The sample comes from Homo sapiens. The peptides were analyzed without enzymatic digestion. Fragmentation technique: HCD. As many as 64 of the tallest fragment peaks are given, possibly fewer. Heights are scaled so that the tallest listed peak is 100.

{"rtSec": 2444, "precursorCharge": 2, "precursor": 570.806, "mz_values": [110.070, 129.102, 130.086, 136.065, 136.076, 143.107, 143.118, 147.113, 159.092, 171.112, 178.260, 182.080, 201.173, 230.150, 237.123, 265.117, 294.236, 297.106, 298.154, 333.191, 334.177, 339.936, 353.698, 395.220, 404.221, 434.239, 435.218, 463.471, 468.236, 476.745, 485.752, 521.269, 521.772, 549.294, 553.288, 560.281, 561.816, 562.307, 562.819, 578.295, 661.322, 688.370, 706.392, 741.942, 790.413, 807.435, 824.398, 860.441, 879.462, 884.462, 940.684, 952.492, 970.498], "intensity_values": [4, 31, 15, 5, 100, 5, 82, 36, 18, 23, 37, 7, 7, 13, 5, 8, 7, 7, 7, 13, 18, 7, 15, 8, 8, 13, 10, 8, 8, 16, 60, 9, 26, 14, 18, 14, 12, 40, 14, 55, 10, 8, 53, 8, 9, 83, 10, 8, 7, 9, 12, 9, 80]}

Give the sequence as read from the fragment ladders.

The precursor m/z of 570.806 at charge 2+ translates to a neutral mass of 1139.597 Da.

Starting from water plus a proton (19.018), the y series reads from the C-terminus:
y1 147.113: +128.095 = K
y2 333.191: +186.078 = W
y3 434.239: +101.048 = T
y4 521.269: +87.030 = S
y5 578.295: +57.026 = G
y6 706.392: +128.097 = K
y7 807.435: +101.043 = T
y8 970.498: +163.063 = Y
End of the y ladder to MH+: 170.11 = a gap that could be A + V, or G + L/I

b ladder (N-terminus first), start = proton (1.007):
b2 171.112: +170.105 = a gap that could be A + V, or G + L/I
b3 334.177: +163.065 = Y
b4 435.218: +101.041 = T

Combined: <170.105>YTKGSTWK. These steps give only the mass of each gap.

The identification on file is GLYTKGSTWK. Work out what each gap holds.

The gap of 170.105 is GL, calculated 170.106.
Its calculated mass is 1139.598 Da, and the precursor gives 1139.597.

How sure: 0.99
Peak labels:
- y1, 147.113
- y2, 333.191
- y3, 434.239
- y4, 521.269
- y5, 578.295
- y6, 706.392
- y6++, 353.698
- y7, 807.435
- y7++, 404.221
- y8, 970.498
- y8++, 485.752
- b2, 171.112
- b3, 334.177
- b4, 435.218
- y1-H2O, 129.102
- y1-NH3, 130.086
- y5-H2O, 560.281
- y6-H2O, 688.370
- y7-H2O++, 395.220
- y8-H2O, 952.492
- y8-H2O++, 476.745
- b8-H2O, 790.413
- a2, 143.118
- TK internal, 230.150
- YT-CO internal, 237.123
- YT internal, 265.117
- imm(Y), 136.076
- imm(W), 159.092